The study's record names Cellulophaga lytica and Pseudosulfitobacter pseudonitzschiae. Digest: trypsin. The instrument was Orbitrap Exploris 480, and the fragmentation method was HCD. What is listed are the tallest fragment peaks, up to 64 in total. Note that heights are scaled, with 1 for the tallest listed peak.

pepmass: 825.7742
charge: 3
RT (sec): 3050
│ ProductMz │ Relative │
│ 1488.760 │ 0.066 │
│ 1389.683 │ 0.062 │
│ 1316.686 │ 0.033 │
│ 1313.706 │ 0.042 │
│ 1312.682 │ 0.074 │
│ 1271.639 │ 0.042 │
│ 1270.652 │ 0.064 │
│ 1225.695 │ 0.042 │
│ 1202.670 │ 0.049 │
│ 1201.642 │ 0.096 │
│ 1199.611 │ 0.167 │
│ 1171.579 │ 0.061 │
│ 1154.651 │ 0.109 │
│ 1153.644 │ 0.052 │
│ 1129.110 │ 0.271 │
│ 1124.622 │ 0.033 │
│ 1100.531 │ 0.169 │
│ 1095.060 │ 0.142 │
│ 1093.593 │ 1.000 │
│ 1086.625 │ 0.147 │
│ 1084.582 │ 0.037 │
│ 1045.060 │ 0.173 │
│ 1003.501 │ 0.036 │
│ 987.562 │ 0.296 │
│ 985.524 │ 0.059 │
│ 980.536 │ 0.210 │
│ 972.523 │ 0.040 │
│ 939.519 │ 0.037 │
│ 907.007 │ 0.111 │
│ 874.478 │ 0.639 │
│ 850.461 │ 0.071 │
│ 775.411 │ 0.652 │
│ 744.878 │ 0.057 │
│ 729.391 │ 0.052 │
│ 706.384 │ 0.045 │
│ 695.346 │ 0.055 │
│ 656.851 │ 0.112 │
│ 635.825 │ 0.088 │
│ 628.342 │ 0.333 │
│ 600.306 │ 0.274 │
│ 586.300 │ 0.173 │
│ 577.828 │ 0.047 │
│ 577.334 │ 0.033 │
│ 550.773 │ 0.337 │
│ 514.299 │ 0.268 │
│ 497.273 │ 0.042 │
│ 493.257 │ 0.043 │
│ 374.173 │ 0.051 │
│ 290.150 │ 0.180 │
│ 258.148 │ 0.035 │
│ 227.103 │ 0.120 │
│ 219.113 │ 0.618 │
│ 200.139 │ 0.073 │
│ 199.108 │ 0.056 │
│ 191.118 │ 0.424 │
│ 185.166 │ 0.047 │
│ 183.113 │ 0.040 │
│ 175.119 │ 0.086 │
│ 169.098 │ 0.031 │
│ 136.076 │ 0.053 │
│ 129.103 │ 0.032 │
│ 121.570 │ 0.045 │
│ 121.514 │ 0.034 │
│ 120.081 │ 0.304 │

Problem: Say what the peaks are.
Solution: imm(F) 120.081; internal AP 169.098; y1 175.119; a2 191.118; internal PE-CO 199.108; b2 219.113; internal PE 227.103; b3 290.150; internal PEF 374.173; y4-NH3 497.273; y4 514.299; y5 628.342; b12²⁺ 695.346; y12-H2O²⁺ 706.384; y18³⁺ 729.391; b13²⁺ 744.878; y6 775.411; y14²⁺ 850.461; y7 874.478; y15²⁺ 907.007; y16²⁺ 980.536; y8 987.562; y17²⁺ 1045.060; y18-H2O²⁺ 1084.582; y9 1086.625; y18²⁺ 1093.593; y19²⁺ 1129.110; y11 1316.686; b12 1389.683; b13 1488.760

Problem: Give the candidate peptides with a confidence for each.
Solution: AFAPEFLNRIDDVIVFNPLER
How sure: confident, 99%